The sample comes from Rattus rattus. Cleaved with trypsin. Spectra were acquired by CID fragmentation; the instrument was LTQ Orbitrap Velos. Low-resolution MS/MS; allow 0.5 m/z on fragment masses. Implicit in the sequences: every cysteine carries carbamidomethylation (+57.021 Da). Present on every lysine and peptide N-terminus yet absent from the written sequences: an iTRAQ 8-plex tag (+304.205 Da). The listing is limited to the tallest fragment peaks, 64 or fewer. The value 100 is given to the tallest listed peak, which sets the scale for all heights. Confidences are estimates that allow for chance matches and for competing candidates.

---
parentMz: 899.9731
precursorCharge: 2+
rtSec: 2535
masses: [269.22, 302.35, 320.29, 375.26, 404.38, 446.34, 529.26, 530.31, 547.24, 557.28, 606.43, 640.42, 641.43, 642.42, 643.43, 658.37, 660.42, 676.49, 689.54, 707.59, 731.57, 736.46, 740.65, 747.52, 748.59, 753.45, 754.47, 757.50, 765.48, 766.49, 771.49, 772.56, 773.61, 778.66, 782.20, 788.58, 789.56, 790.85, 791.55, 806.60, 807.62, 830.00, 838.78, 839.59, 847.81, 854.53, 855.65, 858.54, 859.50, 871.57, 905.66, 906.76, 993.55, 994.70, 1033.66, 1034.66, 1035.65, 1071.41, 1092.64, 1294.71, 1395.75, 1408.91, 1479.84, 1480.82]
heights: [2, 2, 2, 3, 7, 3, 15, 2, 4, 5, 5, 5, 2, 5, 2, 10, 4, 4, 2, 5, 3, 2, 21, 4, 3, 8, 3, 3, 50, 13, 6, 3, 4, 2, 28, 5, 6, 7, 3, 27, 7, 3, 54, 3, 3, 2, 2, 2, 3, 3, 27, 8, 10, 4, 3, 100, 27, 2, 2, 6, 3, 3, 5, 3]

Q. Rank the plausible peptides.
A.
- VSDTVVEPYNATLS	0.99

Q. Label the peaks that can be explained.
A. 302.35: y3-H2O | 320.29: y3 | 404.38: b1 | 606.43: b3 | 689.54: b4-H2O | 707.59: b4 | 747.52: y7-H2O | 765.48: y7 | 766.49: y7 M+1 | 778.66: a5 | 788.58: b5-H2O | 789.56: b5-NH3 | 806.60: b5 | 807.62: b5 M+1 | 905.66: b6 | 906.76: b6 M+1 | 993.55: y9 | 994.70: y9 M+1 | 1034.66: b7 | 1035.65: b7 M+1 | 1092.64: y10 | 1294.71: b9 | 1395.75: y13 | 1408.91: b10 | 1479.84: b11 | 1480.82: b11 M+1

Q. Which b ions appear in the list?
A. b1, b3, b4, b5, b6, b7, b9, b10 and b11.

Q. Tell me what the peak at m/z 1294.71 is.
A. The identity of the m/z 1294.71 peak is b9: the first 9 residues (VSDTVVEPY), charge 1+.